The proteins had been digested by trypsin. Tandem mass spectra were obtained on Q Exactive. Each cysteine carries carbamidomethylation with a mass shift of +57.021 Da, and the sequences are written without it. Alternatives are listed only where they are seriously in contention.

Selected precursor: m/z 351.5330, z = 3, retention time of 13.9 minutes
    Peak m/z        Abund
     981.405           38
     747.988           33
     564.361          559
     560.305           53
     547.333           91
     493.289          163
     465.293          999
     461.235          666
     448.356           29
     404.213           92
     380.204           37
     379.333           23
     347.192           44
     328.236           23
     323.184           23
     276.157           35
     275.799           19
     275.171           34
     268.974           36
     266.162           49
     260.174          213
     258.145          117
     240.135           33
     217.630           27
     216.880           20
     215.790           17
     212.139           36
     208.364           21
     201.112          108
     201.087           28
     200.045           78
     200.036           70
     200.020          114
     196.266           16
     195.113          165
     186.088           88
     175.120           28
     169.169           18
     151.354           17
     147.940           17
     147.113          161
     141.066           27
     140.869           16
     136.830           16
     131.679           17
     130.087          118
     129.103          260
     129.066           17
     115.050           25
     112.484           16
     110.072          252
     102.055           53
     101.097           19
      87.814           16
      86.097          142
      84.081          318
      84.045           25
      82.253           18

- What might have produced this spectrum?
  HKGGIVGGAEK
Confidence: high
Not ruled out: none in contention

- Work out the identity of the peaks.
  147.113: y_1 +K
276.157: y_2 +E
347.192: y_3 +A
404.213: y_4 +G
461.235: y_5 +G
560.305: y_6 +V
266.162: b_2 +HK
323.184: b_3 +G
380.204: b_4 +G
493.289: b_5 +I
129.103: y_1-H2O
130.087: y_1-NH3
258.145: y_2-H2O
465.293: a_5
186.088: int GGA
84.045: imm. E-H2O
84.081: imm. K-NH3
86.097: imm. L/I
102.055: imm. E
110.072: imm. H

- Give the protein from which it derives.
  Uncharacterized protein (FUT82_08095, A0AAE6IU50, Treponema phagedenis), residues 44 to 54.